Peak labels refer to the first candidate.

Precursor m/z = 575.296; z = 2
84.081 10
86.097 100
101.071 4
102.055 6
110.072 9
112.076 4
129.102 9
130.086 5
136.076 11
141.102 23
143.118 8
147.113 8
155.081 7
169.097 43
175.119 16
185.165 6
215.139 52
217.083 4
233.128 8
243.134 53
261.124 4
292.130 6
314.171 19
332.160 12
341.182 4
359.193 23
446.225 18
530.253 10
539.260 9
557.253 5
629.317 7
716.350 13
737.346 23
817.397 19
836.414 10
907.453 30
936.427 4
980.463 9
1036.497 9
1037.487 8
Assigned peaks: 147.113 (y1), 359.193 (y3), 446.225 (y4), 737.346 (y6), 836.414 (y7), 907.453 (y8), 1036.497 (y9), 243.134 (b2), 314.171 (b3), 129.102 (y1-H2O), 130.086 (y1-NH3), 341.182 (y3-H2O), 557.253 (y5-NH3), 215.139 (a2), 292.130 (internal YQ), 84.081 (imm K-NH3), 86.097 (imm L/I), 101.071 (imm Q), 102.055 (imm E), 136.076 (imm Y)
Proposed peptide: IEAVYQSPDK
Probability: 99%
Mods: none | Molecular formula: C51H80N12O18 | Calculated monoisotopic mass: 1148.5714 Da | Cleavages seen: 7 of 9 | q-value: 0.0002 | Protein's organism: Myxococcus xanthus | Observed mass: 1148.577 Da | Order not shown by the fragments: Y5-Q6, P8-D9

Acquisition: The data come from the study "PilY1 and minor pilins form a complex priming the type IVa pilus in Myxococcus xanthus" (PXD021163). This one is from Myxococcus xanthus DK 1622. Conditions of this sample: strain: DK1622 derivative. Digest: trypsin. MS used: Q Exactive.